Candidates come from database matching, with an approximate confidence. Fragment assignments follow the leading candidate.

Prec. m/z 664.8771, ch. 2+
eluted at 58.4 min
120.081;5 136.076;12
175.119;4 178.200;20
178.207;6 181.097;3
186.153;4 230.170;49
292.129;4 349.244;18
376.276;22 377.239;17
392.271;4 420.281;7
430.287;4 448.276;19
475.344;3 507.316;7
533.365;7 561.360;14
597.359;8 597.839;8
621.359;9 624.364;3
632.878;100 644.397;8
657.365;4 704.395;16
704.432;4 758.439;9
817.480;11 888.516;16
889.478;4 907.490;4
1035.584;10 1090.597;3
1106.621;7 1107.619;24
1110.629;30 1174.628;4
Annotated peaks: 376.276 y1+; 507.316 y2+; 621.359 y3+; 377.239 b1+; 448.276 b2+; 561.360 b3+; 704.395 y4-CH4SO+; 817.480 y5-CH4SO+; 888.516 y6-CH4SO+; 644.397 b4-CH4SO+; 758.439 b5-CH4SO+; 889.478 b6-CH4SO+; 349.244 a1+; 420.281 a2+; 533.365 a3+; 632.878 precursor-CH4SO++; 120.081 Imm-F; 230.170 tag ion
Candidate peptides:
#1 (tmt)-FALM(ox)NMK(tmt) - 99%
PTMs: a TMT 6/10/11-plex tag on the N-terminus, oxidation on M4 and a TMT 6/10/11-plex tag on K7
Monoisotopic mass: 1327.7398 Da
Matched intensity: 66%
Bond coverage: 6 of 6
Observed mass: 1327.740 Da

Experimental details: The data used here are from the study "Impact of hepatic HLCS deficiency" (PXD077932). organism=Mus musculus. Conditions of this sample: run type: fraction series; material: liver; genotype: Hlcs floxed; time: 24 h fasted; tmt mix: eGFP-injected control and iCre-injected Hlcs liver knockout; fraction: 24. Enzymatic digestion was performed using trypsin. Instrument used: Orbitrap Fusion Lumos. Fragmentation used: HCD.